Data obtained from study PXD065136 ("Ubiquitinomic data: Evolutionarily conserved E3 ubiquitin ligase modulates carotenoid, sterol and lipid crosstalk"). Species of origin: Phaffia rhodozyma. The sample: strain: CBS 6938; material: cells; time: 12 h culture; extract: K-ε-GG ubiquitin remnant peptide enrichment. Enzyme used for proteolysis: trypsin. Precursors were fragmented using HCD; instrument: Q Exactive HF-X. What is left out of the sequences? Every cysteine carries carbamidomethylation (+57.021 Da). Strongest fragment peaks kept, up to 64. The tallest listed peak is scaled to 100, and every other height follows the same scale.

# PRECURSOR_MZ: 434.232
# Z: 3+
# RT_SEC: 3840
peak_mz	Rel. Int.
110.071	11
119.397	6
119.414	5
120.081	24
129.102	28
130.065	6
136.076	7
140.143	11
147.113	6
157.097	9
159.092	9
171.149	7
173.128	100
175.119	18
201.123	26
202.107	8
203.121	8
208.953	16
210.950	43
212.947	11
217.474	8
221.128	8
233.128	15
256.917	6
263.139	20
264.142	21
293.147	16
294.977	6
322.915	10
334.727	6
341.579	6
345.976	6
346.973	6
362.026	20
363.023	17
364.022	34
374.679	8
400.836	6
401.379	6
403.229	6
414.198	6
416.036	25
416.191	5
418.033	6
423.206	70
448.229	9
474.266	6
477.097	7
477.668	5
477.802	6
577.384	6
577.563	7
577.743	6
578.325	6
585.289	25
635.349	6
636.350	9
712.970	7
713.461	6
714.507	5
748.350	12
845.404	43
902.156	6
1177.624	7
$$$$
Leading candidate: SLVGVPYHSWR
Confidence: 99%
Other candidates: -
Modified residues: none
Theoretical neutral mass: 1299.6724 Da
Share of listed intensity explained: 45%
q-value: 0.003
From protein: Delta 12 fatty acid desaturase (A0A0F7STI1)
Position in protein: 142-152
Neutral mass: 1299.674 Da
Cleavage: one end was not made by the enzyme
Order not shown by the fragments: S1-L2, V3-V5, S9-W10
Marked peaks: 110.071 = H immonium | 129.102 = internal VG-28 | 136.076 = Y immonium | 157.097 = internal VG | 159.092 = W immonium | 173.128 = a2 | 175.119 = y1 | 201.123 = b2 | 293.147 = y4^2 | 374.679 = y5^2 | 414.198 = y6-18^2 | 423.206 = y6^2 | 448.229 = y3 | 585.289 = y4 | 748.350 = y5 | 845.404 = y6